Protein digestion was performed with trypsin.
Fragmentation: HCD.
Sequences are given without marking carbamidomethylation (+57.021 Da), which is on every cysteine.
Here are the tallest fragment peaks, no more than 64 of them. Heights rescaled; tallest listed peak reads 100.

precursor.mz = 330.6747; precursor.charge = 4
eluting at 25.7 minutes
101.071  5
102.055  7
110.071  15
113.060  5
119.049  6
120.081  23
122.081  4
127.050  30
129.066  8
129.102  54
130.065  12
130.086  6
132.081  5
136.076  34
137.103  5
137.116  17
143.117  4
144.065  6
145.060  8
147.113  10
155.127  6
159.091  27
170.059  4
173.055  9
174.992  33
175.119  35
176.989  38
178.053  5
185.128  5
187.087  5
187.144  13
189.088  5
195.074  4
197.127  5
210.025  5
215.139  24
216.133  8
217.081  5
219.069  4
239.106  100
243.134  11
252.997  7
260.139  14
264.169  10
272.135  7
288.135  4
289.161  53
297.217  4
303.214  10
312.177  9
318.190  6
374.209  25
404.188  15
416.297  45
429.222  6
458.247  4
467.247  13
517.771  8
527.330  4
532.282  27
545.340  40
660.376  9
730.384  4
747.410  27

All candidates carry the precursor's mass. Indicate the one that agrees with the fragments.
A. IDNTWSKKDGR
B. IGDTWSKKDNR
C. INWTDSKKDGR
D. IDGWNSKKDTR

Answer: B, IGDTWSKKDNR. b and y ions with a match: 2 for A, 9 for B, 2 for C and 2 for D.

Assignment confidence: 0.99
Matched peaks:
143.117,a(2)
159.091,immonium W
175.119,y(1)
272.135,y(2)-17
289.161,y(2)
374.209,y(6)^2
404.188,y(3)
467.247,y(7)^2
517.771,y(8)^2
532.282,y(4)
660.376,y(5)
730.384,y(6)-17
747.410,y(6)